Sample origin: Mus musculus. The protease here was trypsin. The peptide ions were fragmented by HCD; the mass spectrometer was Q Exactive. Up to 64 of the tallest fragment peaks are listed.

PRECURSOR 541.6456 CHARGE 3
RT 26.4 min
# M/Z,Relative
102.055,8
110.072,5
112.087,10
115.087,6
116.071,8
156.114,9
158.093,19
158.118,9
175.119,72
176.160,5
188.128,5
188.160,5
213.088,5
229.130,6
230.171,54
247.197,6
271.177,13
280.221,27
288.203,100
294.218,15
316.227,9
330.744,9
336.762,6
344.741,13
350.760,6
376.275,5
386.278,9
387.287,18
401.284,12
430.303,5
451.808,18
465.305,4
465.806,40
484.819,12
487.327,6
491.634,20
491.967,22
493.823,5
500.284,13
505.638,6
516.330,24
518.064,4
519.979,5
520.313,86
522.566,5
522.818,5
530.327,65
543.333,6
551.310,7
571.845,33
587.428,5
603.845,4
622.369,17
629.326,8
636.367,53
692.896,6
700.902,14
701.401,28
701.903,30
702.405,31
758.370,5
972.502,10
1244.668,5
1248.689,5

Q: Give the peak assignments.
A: E immonium 102.055, R-NH3 immonium 112.087, y1-NH3 158.093, y1 175.119, cleaved tag 230.171, y2-NH3 271.177, y2 288.203, b1^2 294.218, b2^2 344.741, b3^2 401.284, b4^2 465.806, y4-CH4SO 500.284, prec-CH4SO^3 520.313, b5^2 530.327, b1 587.428, b6^2 603.845, y5-CH4SO 629.326, y6-CH4SO 758.370, y8-CH4SO 972.502

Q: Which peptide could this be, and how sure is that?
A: (tmt)-K(tmt)TLEEM(ox)ELR
Estimated confidence: 0.99